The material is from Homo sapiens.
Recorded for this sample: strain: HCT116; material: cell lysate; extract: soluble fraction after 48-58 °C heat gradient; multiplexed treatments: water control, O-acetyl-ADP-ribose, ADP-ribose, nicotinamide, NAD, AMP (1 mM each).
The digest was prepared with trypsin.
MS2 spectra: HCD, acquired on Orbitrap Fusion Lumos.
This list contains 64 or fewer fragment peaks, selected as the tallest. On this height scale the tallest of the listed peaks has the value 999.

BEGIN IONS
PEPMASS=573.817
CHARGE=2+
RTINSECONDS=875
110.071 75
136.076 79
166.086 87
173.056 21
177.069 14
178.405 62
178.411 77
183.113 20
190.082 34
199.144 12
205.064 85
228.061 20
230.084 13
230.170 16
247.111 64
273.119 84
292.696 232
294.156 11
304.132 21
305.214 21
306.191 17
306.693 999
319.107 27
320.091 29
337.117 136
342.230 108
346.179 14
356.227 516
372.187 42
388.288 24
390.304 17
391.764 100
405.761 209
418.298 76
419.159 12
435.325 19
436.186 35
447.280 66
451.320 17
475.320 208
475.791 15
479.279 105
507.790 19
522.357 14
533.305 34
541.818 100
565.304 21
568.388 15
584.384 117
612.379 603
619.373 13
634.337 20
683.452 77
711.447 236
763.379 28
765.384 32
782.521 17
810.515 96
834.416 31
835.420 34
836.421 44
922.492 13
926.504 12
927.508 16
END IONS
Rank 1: [+304.2071]-LGHVVM[+15.9949]GN (99%)
Modifications: a TMTpro tag on the N-terminus and oxidation on M6
Chemical formula: C43[13C]7H84N12[15N]2O14S
Backbone bonds with an ion: 7 of 7
Source protein: Eukaryotic translation initiation factor 3 subunit E (EIF3E, P60228)
Taxon: Homo sapiens
Specificity: one end was not made by the enzyme
Order taken from the database: none
Ions assigned: y2 = 190.082 | y3 = 337.117 | y4 = 436.186 | b1 = 418.298 | b2 = 475.320 | b3 = 612.379 | b4 = 711.447 | b4 2+ = 356.227 | b5 = 810.515 | b5 2+ = 405.761 | b6 2+ = 479.279 | b7 2+ = 507.790 | y2-NH3 = 173.056 | y3-CH4SO = 273.119 | y3-H2O = 319.107 | y3-NH3 = 320.091 | y4-CH4SO = 372.187 | y4-NH3 = 419.159 | a1 = 390.304 | a3 = 584.384 | a4 = 683.452 | a5 = 782.521 | parent-CH4SO 2+ = 541.818 | parent-NH3 2+ = 565.304 | M[+15.9949]G-CO internal = 177.069 | VV internal = 199.144 | M[+15.9949]G internal = 205.064 | VM[+15.9949] internal = 247.111 | GHV internal = 294.156 | VM[+15.9949]G internal = 304.132 | VVM[+15.9949] internal = 346.179 | Imm-H = 110.071 | cleaved tag = 305.214